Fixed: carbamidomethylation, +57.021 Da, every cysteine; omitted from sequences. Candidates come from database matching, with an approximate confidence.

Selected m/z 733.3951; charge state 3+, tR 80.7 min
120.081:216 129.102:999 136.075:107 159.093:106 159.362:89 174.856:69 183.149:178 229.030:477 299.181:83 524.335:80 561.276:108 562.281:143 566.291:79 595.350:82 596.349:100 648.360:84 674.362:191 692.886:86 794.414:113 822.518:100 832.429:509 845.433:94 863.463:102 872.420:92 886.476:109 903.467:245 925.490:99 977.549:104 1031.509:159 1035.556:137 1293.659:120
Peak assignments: y(4)+ at 561.276, y(5)+ +I at 674.362, y(7)+ +GT at 832.429, y(8)+ +A at 903.467, y(9)+ +Q at 1031.509, y(19)++ at 1035.556, b(8)+ at 822.518, b(12)++ at 648.360, y(16)-NH3++ at 872.420, W immonium at 159.093
Matches:
- KVPLPSLSPTM(+15.99)QAGTIARWE | very likely
PTMs: oxidation on M11
Calculated monoisotopic mass: 2197.1565 Da
Intensity explained: 33%
Bond coverage: 7 of 19
Neutral mass: 2197.163 Da
Order not fixed by the main ion series: V2-S8, P9-M11, G14-T15, A17-E20

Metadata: The sample was taken from Homo sapiens. The sample: material: frontal cortex; clinical group: Alzheimer's disease. Digested with Lys-N. The fragmentation method was HCD, and the measurements were made on Orbitrap Eclipse.